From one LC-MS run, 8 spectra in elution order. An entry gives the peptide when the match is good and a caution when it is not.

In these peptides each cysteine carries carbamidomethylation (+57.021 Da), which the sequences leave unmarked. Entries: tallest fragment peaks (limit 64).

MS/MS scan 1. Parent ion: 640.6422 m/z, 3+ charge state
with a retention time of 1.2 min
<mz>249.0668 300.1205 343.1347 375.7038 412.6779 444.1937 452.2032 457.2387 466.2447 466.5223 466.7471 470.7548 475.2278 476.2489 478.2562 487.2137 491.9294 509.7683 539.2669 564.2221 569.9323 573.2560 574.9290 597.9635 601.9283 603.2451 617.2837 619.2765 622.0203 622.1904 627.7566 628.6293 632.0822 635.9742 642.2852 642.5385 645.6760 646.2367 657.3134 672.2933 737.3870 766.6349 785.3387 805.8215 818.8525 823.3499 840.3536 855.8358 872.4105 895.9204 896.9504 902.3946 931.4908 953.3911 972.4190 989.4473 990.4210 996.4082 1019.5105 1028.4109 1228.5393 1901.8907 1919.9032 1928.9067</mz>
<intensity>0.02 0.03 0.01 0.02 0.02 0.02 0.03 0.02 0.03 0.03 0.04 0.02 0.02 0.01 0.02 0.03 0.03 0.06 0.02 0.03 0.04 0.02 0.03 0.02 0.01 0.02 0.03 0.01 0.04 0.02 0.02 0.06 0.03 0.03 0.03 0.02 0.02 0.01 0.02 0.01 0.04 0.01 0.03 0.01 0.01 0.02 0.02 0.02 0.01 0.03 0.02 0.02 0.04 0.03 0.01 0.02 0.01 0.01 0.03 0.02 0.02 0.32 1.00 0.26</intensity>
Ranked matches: {"ESDDRPTTSPSDDKNKK": "medium"}
Marked peaks: 457.2387 is y8-H2O++, 466.2447 is y8++, 509.7683 is y9++, 603.2451 is b5+, 737.3870 is y13++, 823.3499 is b15++, 895.9204 is y16++, 902.3946 is b8+, 931.4908 is y8+, 1919.9032 is prec+

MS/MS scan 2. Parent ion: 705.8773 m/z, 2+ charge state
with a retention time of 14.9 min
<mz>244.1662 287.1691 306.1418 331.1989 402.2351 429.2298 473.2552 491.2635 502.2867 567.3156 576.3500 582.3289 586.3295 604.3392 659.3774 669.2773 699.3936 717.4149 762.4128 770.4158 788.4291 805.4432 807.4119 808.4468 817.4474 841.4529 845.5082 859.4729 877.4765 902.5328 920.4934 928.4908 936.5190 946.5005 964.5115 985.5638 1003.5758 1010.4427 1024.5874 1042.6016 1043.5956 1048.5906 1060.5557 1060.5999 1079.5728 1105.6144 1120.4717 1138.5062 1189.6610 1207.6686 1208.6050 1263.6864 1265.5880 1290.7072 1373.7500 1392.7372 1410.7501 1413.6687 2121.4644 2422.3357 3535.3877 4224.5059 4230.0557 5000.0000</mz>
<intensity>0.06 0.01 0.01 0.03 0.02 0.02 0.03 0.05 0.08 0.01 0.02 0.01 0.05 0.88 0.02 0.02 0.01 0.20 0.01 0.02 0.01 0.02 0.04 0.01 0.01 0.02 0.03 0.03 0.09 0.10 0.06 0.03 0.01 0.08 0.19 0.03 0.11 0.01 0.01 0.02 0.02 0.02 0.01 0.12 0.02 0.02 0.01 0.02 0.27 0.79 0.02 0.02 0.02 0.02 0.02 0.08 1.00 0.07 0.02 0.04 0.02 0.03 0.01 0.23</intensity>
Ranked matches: {"GTFGKIAFEEGVR": "low"}
Marked peaks: 306.1418 is b3+, 473.2552 is b5-H2O+, 491.2635 is b5+, 586.3295 is b6-H2O+, 604.3392 is b6+, 805.4432 is b8-NH3+, 807.4119 is y7+, 920.4934 is y8+, 1048.5906 is y9+, 1105.6144 is y10+, 1410.7501 is prec+

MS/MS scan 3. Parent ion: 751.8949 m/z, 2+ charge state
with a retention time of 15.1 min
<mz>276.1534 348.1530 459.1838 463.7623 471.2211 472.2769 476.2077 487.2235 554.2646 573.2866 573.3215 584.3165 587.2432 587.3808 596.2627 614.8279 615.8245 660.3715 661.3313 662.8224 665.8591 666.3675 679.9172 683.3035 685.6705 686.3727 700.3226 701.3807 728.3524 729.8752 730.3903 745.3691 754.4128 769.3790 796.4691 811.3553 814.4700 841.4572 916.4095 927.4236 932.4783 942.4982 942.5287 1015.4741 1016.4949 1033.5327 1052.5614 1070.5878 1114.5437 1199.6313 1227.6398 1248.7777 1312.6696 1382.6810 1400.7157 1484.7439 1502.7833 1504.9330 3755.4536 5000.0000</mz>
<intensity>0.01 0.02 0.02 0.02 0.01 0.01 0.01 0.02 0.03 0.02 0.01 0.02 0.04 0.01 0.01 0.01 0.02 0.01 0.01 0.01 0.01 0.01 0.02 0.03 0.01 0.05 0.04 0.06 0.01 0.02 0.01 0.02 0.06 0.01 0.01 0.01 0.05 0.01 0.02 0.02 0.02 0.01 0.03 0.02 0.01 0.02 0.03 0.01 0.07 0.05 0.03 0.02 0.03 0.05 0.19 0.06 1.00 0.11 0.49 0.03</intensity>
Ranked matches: {"TATAGENRDVVIEK": "fairly high"}
Marked peaks: 276.1534 is y2+, 587.3808 is y5+, 665.8591 is y12++, 701.3807 is y13++, 916.4095 is b9+, 1015.4741 is b10+, 1114.5437 is b11+, 1227.6398 is b12+, 1312.6696 is y12-H2O+, 1502.7833 is prec+

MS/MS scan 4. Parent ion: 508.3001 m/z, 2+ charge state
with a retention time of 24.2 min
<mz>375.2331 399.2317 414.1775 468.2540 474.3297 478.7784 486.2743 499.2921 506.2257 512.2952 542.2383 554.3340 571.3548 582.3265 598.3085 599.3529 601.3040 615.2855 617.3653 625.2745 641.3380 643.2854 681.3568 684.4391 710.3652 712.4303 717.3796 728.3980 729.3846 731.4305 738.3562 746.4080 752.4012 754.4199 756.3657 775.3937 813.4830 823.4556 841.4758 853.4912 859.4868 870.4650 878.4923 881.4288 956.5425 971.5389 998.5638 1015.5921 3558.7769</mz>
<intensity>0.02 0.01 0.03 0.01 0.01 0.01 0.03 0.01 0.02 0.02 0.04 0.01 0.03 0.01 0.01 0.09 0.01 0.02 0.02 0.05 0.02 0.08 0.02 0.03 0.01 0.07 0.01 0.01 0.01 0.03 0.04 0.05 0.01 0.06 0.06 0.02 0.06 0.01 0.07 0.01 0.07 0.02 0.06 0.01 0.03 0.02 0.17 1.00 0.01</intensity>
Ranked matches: {"RIESLIER": "medium", "RIESLLER": "very low"}
Marked peaks, assuming the first: 399.2317 is b3+, 468.2540 is b4-H2O+, 486.2743 is b4+, 499.2921 is prec-H2O++, 571.3548 is a5+, 582.3265 is b5-NH3+, 599.3529 is b5+, 617.3653 is y5+, 684.4391 is a6+, 712.4303 is b6+, 728.3980 is y6-H2O+, 729.3846 is y6-NH3+, 746.4080 is y6+, 813.4830 is a7+, 823.4556 is b7-H2O+, 841.4758 is b7+, 859.4868 is y7+, 1015.5921 is prec+

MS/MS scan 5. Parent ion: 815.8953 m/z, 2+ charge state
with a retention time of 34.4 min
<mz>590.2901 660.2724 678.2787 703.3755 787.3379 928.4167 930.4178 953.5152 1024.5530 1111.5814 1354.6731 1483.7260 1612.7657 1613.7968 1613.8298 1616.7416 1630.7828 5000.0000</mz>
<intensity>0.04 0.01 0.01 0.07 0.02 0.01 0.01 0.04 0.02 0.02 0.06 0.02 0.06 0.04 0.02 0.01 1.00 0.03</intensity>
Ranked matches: {"FENESAHIVSDVQR": "low", "FENESAHVISDVQR": "very low"}
Marked peaks, assuming the first: 660.2724 is b6-H2O+, 678.2787 is b6+, 703.3755 is y6+, 928.4167 is b8+, 953.5152 is y8+, 1024.5530 is y9+, 1111.5814 is y10+, 1354.6731 is y12+, 1483.7260 is y13+, 1630.7828 is prec+

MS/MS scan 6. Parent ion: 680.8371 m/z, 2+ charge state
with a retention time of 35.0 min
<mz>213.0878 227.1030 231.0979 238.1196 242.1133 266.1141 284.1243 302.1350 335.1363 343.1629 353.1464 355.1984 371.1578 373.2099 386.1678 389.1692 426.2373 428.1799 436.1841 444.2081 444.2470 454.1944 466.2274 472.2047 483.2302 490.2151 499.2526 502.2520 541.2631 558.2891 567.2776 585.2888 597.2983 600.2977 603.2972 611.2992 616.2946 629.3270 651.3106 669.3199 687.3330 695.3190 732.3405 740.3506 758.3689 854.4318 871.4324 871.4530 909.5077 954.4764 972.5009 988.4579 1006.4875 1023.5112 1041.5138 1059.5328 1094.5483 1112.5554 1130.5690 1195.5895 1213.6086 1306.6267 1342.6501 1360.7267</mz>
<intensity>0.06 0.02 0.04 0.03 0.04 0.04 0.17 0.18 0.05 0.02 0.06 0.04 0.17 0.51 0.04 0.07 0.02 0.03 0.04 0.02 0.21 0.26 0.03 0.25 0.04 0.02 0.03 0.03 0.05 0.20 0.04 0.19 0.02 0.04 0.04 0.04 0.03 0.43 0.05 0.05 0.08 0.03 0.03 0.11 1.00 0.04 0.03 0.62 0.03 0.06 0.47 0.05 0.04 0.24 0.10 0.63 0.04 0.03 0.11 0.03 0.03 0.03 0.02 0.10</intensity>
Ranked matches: {"(ac)-STASAIETNAPEK": "medium"}
Marked peaks: 213.0878 is b2-H2O+, 227.1030 is internal PE, 231.0979 is b2+, 284.1243 is b3-H2O+, 302.1350 is b3+, 355.1984 is y3-H2O+, 371.1578 is b4-H2O+, 373.2099 is y3+, 389.1692 is b4+, 426.2373 is y4-H2O+, 444.2470 is y4+, 541.2631 is y5-NH3+, 558.2891 is y5+, 972.5009 is y9+, 988.4579 is b10+, 1041.5138 is y10-H2O+, 1059.5328 is y10+, 1112.5554 is y11-H2O+, 1130.5690 is y11+, 1213.6086 is y12-H2O+

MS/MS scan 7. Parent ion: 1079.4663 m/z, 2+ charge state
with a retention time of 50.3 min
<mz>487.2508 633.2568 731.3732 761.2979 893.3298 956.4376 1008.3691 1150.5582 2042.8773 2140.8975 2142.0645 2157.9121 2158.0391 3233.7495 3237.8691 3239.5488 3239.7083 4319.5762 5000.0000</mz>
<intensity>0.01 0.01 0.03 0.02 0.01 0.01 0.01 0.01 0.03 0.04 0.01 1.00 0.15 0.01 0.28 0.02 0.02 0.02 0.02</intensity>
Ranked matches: {"DM(ox)KPEEM(ox)DAYNAPFPNEK": "fairly high"}
Marked peaks: 487.2508 is y4+, 731.3732 is y6+, 893.3298 is b7+, 1008.3691 is b8+, 1150.5582 is y10+, 2042.8773 is y17+, 2157.9121 is prec+

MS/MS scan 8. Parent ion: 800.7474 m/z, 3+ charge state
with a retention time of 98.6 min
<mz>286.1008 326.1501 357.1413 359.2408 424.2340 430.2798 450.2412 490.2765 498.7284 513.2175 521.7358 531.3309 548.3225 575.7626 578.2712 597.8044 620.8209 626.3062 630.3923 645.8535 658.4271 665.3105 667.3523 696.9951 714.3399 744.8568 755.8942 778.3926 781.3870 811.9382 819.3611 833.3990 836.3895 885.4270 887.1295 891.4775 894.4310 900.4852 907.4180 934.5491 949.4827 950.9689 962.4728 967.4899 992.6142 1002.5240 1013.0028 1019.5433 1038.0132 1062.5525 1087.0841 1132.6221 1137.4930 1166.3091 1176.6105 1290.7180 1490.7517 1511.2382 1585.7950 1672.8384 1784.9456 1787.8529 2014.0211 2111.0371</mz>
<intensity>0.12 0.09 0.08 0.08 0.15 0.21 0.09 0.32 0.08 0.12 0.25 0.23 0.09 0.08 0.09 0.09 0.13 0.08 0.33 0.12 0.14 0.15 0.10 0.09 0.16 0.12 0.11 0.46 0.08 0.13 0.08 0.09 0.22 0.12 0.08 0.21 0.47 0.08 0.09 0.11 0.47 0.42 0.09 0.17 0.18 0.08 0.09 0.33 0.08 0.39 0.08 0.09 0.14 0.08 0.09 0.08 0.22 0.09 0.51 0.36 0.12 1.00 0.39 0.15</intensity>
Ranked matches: {"NGDDLRQDQLILQIIMLMDR": "fairly high"}
Marked peaks: 513.2175 is b9-NH3++, 521.7358 is b9++, 578.2712 is b10++, 626.3062 is b11-NH3++, 665.3105 is y5+, 778.3926 is y6+, 811.9382 is b14++, 891.4775 is y7+, 1002.5240 is y8-NH3+, 1019.5433 is y8+, 1132.6221 is y9+

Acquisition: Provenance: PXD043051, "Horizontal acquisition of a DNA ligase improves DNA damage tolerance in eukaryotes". Sampled organism(s): Adineta vaga. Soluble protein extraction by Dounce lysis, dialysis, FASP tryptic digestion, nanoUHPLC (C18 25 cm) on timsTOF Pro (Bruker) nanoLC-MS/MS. Experimental condition: material: whole animal soluble protein extract. Protease: trypsin. Data were collected on timsTOF Pro.